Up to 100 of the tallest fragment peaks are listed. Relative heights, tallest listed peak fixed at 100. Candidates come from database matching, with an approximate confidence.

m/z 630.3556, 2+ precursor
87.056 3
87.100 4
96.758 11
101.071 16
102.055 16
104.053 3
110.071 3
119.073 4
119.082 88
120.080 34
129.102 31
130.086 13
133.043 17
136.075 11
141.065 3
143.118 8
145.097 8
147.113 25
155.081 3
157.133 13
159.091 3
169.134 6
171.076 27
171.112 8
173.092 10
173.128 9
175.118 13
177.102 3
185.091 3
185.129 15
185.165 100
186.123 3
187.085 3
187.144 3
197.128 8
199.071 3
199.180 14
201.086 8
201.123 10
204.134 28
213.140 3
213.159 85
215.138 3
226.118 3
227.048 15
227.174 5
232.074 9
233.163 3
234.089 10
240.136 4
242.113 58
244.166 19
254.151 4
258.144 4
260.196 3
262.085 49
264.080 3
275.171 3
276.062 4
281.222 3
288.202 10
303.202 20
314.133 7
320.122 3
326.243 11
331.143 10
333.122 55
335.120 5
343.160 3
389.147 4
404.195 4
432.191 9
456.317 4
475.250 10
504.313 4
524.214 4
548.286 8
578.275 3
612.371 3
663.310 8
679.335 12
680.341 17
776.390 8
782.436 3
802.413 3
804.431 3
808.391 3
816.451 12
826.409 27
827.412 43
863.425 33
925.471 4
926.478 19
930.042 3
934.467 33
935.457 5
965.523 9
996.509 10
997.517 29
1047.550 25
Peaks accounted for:
101.071 → imm. Q
129.102 → y1-H2O
130.086 → y1-NH3
133.043 → imm. C(cam)
147.113 → y1
185.165 → a2
213.159 → b2
258.144 → y2-NH3
275.171 → y2
326.243 → b3
389.147 → int LDC[Carbamidomethyl]
548.286 → y4
663.310 → y5
776.390 → y6
863.425 → y7
934.467 → y8
1047.550 → y9
Potential peptides: {"IVIASLDC[Carbamidomethyl]LQK": "99%"}
Elemental formula: C55H98N14O17S
Precursor mass error: +0.9 ppm
Bonds covered: 8 of 10
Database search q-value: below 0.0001
Source protein: SEC7 domain-containing protein (TRIADDRAFT_36208, B3S0X5)
Residues: 92-102
Neutral mass: 1258.697 Da
Further peaks fit a co-eluting peptide: TC[Carbamidomethyl]AVFGFGDVGK, charge 2, m/z 629.30; its peaks: y2 204.134, b2 262.085, y3 303.202, b3 333.122, b4 432.191, y5 475.250, y7 679.335, y8 826.409, y9 925.471, y10 996.509

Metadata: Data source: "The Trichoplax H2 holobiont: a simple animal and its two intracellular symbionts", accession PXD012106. The origin of the sample is Trichoplax sp. H2. Experimental condition: material: whole animals. Digested with trypsin. How were the spectra acquired? On Q Exactive, using HCD.